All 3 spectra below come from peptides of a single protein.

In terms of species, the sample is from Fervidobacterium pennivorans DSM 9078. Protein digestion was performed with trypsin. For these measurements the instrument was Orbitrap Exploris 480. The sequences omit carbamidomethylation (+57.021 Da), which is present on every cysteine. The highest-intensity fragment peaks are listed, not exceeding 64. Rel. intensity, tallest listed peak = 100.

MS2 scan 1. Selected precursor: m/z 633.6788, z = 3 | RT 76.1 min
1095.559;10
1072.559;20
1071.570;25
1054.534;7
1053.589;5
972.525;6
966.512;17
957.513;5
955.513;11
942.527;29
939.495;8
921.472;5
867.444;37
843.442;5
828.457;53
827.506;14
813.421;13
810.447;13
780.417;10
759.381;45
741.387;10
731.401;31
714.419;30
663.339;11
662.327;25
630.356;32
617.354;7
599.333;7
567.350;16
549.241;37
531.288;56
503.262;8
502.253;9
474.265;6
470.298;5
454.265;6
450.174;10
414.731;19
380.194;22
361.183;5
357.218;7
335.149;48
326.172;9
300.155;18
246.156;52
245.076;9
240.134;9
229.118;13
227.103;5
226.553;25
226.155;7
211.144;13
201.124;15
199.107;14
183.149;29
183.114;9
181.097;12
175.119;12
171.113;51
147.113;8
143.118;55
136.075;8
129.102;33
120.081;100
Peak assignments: {"120.081": "immonium F", "175.119": "y1", "181.097": "y3++", "183.114": "TV-H2O internal", "199.107": "PT internal", "201.124": "TV internal", "226.155": "b2", "227.103": "PE internal", "229.118": "EV internal", "245.076": "DE internal", "246.156": "y2", "326.172": "PEV internal", "361.183": "y3", "414.731": "y8++", "454.265": "b4", "474.265": "y4", "531.288": "y5", "567.350": "b5", "630.356": "y6", "714.419": "b6", "731.401": "y7", "810.447": "y8-H2O", "827.506": "b7", "828.457": "y8", "939.495": "y9-H2O", "942.527": "b8", "1071.570": "b9"}
Ranking: {"KPEVLFLDEPTVGLDAR": 0.99}
Probably co-isolated: GLEVSYDELLK [z=2] - y1 147.113, b2 171.113, b3 300.155, y5 617.354, y6 780.417, y7 867.444, y8 966.512, y9 1095.559

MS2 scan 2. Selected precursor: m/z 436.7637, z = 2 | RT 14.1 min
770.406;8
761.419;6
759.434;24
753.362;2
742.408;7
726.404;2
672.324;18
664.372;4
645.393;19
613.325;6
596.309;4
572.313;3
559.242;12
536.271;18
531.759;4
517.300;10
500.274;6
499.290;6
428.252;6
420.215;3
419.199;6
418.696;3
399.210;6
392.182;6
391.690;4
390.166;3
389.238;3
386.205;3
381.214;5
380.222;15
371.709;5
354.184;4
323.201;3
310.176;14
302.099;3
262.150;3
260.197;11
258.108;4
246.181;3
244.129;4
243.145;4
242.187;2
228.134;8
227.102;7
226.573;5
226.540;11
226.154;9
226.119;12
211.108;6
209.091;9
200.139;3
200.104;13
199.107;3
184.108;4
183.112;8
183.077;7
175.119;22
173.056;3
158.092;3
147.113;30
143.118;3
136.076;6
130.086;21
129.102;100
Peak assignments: {"129.102": "y1-H2O", "130.086": "y1-NH3", "147.113": "y1", "200.139": "a2", "211.108": "b2-NH3", "228.134": "b2", "242.187": "y2-H2O", "260.197": "y2", "323.201": "y5++", "371.709": "y6-NH3++", "380.222": "y6++", "386.205": "KQE internal", "389.238": "y3", "428.252": "parent-NH3++", "499.290": "y4-H2O", "500.274": "y4-NH3", "517.300": "y4", "596.309": "b5-NH3", "613.325": "b5", "645.393": "y5", "742.408": "y6-NH3", "759.434": "y6"}
Ranking: {"LNKQELK": 0.99}

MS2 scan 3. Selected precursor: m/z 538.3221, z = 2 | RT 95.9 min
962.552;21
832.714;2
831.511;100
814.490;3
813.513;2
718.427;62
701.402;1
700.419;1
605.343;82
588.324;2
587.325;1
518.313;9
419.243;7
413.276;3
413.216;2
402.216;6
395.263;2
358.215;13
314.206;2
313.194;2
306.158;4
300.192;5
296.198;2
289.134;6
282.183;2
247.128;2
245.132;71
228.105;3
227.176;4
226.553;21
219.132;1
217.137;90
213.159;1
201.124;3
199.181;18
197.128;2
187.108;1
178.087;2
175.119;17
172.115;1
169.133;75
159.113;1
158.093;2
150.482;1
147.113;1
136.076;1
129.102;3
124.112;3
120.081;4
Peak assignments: {"158.093": "y1-NH3", "159.113": "SV-CO internal", "175.119": "y1", "187.108": "SV internal", "199.181": "LI-CO internal", "201.124": "IS internal", "213.159": "VL internal", "217.137": "a2", "227.176": "LI internal", "245.132": "b2", "282.183": "ISV-H2O internal", "289.134": "y2-NH3", "296.198": "LIS-H2O internal", "300.192": "ISV internal", "306.158": "y2", "314.206": "LIS internal", "358.215": "b3", "402.216": "y3-NH3", "413.276": "LISV internal", "419.243": "y3", "518.313": "y4", "605.343": "y5", "700.419": "y6-H2O", "701.402": "y6-NH3", "718.427": "y6", "814.490": "y7-NH3", "831.511": "y7", "962.552": "y8"}
Ranking: {"LMLISVLMR": 0.99}

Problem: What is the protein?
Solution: ABC-type multidrug transport system, ATPase component (Ferpe_0801, H9UBM4).

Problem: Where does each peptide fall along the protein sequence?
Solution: LNKQELK (108-114), LMLISVLMR (144-152), KPEVLFLDEPTVGLDAR (153-169).

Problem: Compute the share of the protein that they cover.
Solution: Covered residues: 33/250 (13%).